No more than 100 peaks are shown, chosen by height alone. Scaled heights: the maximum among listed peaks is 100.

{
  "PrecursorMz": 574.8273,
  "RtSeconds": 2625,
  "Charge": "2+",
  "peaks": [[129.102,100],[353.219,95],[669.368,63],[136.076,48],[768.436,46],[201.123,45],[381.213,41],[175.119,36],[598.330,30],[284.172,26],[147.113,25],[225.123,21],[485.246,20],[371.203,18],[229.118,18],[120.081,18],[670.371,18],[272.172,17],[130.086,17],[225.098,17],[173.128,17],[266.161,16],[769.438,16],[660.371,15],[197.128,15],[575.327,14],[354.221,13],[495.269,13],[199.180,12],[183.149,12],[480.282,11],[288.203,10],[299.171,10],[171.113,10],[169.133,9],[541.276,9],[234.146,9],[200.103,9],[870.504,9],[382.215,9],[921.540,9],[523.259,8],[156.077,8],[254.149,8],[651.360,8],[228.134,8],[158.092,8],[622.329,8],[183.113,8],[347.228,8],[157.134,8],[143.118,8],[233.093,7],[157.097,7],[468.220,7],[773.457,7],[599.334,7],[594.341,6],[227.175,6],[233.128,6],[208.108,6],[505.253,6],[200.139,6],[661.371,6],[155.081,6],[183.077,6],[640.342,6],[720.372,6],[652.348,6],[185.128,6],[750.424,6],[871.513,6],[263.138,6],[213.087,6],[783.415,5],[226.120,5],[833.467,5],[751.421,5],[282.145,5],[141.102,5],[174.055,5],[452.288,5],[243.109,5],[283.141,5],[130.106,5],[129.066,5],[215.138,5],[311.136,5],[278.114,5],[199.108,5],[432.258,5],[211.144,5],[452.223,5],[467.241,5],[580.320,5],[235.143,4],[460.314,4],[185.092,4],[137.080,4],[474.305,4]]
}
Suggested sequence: [Gln->pyro-Glu]-QLGVVALNSHK
How sure: confident
Backbone bonds with an ion: 9 of 10; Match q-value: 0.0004; From protein: Ubinuclein-2 (UBN2, Q6ZU65); Organism: Homo sapiens; Precursor neutral mass: 1147.640 Da; Residues whose order the peaks leave open: Q1-L2
Annotation: [(129.102, "y(1)-H2O"), (130.086, "y(1)-NH3"), (130.106, "y(1)-H2O M+1"), (147.113, "y(1)"), (197.128, "a(2)"), (225.123, "b(2)"), (254.149, "a(3)"), (266.161, "y(2)-H2O"), (282.145, "b(3)"), (284.172, "y(2)"), (299.171, "internal ALN"), (353.219, "a(4)"), (354.221, "a(4) M+1"), (371.203, "y(3)"), (381.213, "b(4)"), (382.215, "b(4) M+1"), (452.223, "internal LNSH"), (452.288, "a(5)"), (467.241, "y(4)-H2O"), (468.220, "y(4)-NH3"), (480.282, "b(5)"), (485.246, "y(4)"), (580.320, "y(5)-H2O"), (598.330, "y(5)"), (599.334, "y(5) M+1"), (651.360, "y(6)-H2O"), (669.368, "y(6)"), (670.371, "y(6) M+1"), (750.424, "y(7)-H2O"), (751.421, "y(7)-H2O M+1"), (768.436, "y(7)"), (769.438, "y(7) M+1")]

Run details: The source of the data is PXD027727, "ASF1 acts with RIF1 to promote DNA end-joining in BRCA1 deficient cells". Source organism: Homo sapiens. Conditions of this sample: strain: HEK293T; material: cells; genotype: overexpression of SFB-tagged ASF1B; treatment: bait: SFB-ASF1B; extract: tandem affinity purification. The peptides come from proteins digested with trypsin. Mass spectrometer: Q Exactive HF. Fragmentation method: HCD.